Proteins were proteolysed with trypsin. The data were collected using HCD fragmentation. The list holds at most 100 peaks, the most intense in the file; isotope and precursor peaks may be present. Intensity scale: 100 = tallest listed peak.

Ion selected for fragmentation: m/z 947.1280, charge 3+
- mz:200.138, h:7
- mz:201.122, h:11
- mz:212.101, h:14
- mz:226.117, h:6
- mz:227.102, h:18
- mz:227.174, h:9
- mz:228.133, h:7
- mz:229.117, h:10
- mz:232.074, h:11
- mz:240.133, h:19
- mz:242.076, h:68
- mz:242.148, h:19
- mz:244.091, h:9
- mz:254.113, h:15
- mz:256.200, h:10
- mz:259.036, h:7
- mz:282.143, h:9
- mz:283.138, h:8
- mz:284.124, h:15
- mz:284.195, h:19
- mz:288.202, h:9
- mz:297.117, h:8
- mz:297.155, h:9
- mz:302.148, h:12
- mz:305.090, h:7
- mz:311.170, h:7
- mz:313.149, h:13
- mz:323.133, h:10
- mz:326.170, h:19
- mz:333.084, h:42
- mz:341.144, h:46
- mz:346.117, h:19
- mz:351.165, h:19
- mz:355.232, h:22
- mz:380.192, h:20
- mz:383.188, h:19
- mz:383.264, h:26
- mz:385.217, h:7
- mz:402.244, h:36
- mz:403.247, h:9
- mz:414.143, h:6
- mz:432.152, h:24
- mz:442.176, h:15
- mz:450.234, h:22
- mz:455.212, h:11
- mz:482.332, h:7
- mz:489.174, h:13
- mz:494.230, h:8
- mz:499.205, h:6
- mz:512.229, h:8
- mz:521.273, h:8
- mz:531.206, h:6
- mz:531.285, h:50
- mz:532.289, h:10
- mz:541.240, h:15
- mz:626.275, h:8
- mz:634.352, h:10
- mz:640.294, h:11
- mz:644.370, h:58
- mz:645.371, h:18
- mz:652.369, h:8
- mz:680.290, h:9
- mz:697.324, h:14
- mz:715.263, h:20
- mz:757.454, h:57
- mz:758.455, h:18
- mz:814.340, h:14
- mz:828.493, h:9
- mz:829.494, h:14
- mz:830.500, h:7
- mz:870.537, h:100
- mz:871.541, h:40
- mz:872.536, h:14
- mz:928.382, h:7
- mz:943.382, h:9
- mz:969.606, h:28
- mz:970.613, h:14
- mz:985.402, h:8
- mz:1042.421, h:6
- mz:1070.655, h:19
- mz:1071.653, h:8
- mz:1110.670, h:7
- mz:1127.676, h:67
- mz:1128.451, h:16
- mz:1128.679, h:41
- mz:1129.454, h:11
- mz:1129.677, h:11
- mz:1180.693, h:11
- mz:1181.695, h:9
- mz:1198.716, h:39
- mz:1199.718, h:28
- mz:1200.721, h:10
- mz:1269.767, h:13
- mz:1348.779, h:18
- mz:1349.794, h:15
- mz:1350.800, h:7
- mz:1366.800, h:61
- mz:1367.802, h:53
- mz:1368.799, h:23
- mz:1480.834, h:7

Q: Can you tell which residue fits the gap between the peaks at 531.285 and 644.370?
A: The interval measures 113.085 and matches leucine or isoleucine (L/I), residue mass 113.084.

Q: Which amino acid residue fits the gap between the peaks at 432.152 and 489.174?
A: The match is glycine (G): gap 57.022, residue mass 57.021.

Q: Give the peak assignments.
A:
y7	870.537
y10	1127.676
y13	1366.800
y5	644.370
y6	757.454
y13 M+1	1367.802
y4	531.285
b2	333.084
y10 M+1	1128.679
y7 M+1	871.541
y11	1198.716
y3	402.244
y11 M+1	1199.718
y8	969.606
b3	432.152
y13 M+2	1368.799
b6	715.263
int. PAA	240.133
y9	1070.655
int. PEV	326.170
int. NAC(+57.02)	346.117
int. VGPE	383.188
y13-H2O	1348.779
y6 M+1	758.455
y5 M+1	645.371
int. PE	227.102
b10	1128.451
y13-H2O M+1	1349.794
int. GPE	284.124
y7 M+2	872.536
b7	814.340
int. NP	212.101
y8 M+1	970.613
b4	489.174
int. PEVE	455.212
b10 M+1	1129.454
y10 M+2	1129.677
int. AC(+57.02)	232.074
int. TV	201.122
y11-H2O	1180.693
int. PEVENA	640.294
int. EV	229.117
y11 M+2	1200.721
y4 M+1	532.289
y11-H2O M+1	1181.695
int. PAAG	297.155
int. EN	244.091
y3 M+1	403.247
int. IL	227.174
b8	943.382
y2	288.202
y9 M+1	1071.653
int. ANP	283.138
a2	305.090
y13-H2O M+2	1350.800
y3-NH3	385.217
int. NL	228.133
y14	1480.834
int. NL-CO	200.138
b3-H2O	414.143

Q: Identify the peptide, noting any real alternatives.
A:
- (+57.02)-DC(+57.02)VGPEVENAC(+57.02)ANPAAGTVILLENLR [85%]
- anything else [15%]

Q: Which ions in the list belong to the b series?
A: b2, b3, b4, b6, b7, b8 and b10.

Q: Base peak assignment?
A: You are looking at y7 at m/z 870.537, which corresponds to the last 7 residues (ILLENLR), charge 1+.

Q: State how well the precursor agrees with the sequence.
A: Error in ppm: -0.7 (calculated m/z 947.1286).

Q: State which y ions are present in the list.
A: y2, y3, y4, y5, y6, y7, y8, y9, y10, y11, y13 and y14.